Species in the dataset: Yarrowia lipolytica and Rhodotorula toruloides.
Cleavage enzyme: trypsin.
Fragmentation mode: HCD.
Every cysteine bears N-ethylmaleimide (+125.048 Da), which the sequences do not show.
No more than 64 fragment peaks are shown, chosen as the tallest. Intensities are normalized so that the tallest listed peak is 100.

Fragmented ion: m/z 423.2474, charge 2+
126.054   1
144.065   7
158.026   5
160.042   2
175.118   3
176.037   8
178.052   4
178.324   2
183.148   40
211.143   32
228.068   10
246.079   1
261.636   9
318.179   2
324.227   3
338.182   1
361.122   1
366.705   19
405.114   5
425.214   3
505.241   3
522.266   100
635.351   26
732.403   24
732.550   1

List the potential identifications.
- LPLPSYR | 99%

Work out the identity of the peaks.
175.118 y1; 183.148 a2; 211.143 b2; 261.636 y4++; 318.179 y5++; 324.227 b3; 338.182 y2; 366.705 y6++; 425.214 y3; 505.241 y4-NH3; 522.266 y4; 635.351 y5; 732.403 y6

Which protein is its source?
sterol 14alpha-demethylase (B0I71DRAFT_130118, A0A1H6PIV3, Yarrowia lipolytica), residues 233 to 239 (other genes whose proteins hold it: 3).

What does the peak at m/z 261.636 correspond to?
Ion y4++ is the peak at m/z 261.636: the last 4 residues (PSYR), charge 2+.

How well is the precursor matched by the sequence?
Taking 423.2476 as the calculated m/z, the error equals -0.5 ppm.